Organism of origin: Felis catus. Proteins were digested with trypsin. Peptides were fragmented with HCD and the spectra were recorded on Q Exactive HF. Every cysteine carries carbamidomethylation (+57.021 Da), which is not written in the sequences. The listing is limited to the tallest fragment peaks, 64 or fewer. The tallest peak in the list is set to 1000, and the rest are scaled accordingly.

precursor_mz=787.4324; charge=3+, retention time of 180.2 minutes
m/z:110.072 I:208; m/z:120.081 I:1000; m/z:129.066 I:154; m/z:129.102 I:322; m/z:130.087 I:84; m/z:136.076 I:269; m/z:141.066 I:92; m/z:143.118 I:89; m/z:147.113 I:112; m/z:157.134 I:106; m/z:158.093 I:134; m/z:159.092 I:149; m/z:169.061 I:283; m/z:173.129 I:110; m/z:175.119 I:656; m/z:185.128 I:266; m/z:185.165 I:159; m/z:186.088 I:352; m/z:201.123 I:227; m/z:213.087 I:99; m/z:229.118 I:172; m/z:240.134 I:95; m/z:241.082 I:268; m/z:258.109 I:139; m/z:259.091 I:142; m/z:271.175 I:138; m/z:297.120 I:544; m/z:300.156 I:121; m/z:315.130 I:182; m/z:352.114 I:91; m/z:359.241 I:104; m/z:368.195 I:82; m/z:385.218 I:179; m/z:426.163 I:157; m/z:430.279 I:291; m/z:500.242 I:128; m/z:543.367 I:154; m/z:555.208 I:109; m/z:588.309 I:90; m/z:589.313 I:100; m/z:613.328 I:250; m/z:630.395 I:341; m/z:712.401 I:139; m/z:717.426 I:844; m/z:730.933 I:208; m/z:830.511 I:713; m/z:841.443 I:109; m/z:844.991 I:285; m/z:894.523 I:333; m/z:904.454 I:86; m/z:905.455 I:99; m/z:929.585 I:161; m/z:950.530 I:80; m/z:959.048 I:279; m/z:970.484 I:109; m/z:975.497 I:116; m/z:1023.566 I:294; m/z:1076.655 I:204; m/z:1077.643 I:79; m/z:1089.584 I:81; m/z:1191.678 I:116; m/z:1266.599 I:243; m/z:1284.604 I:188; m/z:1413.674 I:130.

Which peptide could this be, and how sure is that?
1. EGQEEVLDRLDFVLSSLAALR - 99%

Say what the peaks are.
120.08: imm F
157.13: int LA-28
158.09: y1-17
169.06: b2-18
173.13: int LS-28
175.12: y1
185.13: int LA
186.09: int GQ
201.12: int LS
229.12: int EV
241.08: int EE-18
258.11: int QE
259.09: int EE
271.18: y2-17
297.12: b3-18
315.13: b3
359.24: y3
385.22: int LDR
426.16: b4-18
430.28: y4
543.37: y5
555.21: b5-18
630.40: y6
717.43: y7
730.93: y13^2
830.51: y8
844.99: y15^2
894.52: y16^2
929.59: y9
950.53: y17-17^2
959.05: y17^2
1023.57: y18^2
1076.66: y10
1191.68: y11
1266.60: b11-18
1284.60: b11
1413.67: b12-18